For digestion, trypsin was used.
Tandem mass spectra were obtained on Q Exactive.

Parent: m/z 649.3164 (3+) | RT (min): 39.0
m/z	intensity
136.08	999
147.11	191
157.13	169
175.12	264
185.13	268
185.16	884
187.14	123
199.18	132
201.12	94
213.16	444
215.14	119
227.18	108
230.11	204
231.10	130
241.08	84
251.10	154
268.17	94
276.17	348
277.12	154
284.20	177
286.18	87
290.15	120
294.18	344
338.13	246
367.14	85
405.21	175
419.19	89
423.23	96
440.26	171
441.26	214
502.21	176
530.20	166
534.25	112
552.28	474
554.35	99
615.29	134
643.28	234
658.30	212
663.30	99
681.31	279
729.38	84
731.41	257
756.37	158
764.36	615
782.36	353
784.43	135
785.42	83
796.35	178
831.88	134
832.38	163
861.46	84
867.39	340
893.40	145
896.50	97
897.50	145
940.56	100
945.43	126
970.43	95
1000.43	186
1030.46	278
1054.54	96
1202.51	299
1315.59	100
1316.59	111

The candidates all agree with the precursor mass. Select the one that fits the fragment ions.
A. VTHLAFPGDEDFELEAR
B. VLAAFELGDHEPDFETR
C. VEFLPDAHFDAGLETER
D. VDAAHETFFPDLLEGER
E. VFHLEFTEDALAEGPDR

Option B, VLAAFELGDHEPDFETR. Matched b and y fragment ions: 3 for A, 15 for B, 3 for C, 1 for D and 2 for E.

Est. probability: 99%
Fragment annotation:
175.12  y1+
276.17  y2+
405.21  y3+
552.28  y4+
764.36  y6+
893.40  y7+
1030.46  y8+
1202.51  y10+
1315.59  y11+
658.30  y11++
796.35  y13++
831.88  y14++
867.39  y15++
213.16  b2+
284.20  b3+
185.16  a2+
290.15  internal AAF
419.19  internal AAFE
832.38  y14++ M+1
1316.59  y11+ M+1